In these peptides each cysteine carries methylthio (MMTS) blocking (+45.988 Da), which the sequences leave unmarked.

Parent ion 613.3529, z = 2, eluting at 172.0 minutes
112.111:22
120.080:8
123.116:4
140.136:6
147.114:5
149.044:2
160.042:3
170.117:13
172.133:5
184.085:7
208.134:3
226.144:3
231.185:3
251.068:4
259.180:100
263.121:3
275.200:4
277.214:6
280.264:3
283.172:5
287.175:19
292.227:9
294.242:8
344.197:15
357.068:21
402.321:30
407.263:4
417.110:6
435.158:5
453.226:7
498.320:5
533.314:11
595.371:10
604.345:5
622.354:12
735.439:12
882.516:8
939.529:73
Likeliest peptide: [Delta:H(2)C(2)]-FLGFITNFLK - probable, 85%
PTMs: an acetaldehyde adduct on the N-terminus
Mass error: +0.5 ppm
Intensity explained: 56%
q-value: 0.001
Source protein: glutathione transferase (HPBE_LOCUS24665, A0A183GPP6)
Species: Heligmosomoides polygyrus
Precursor neutral mass: 1224.691 Da
Stretches of unproven order: F1-L2, T6-N7, F8-L9
Peak annotations: 259.180 a_2, 939.529 y_8, 287.175 b_2, 344.197 b_3, 735.439 y_6, 622.354 y_5, 120.080 imm F, 882.516 y_7, 604.345 b_5, 147.114 y_1, 407.263 y_3

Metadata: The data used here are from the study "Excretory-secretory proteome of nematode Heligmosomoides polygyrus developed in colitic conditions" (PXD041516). The sample analysed here came from Heligmosomoides polygyrus bakeri. Recorded for this sample: material: excretory-secretory products; time: L4 stage (6 days post infection). Digest: trypsin. Spectra from LTQ Orbitrap Elite.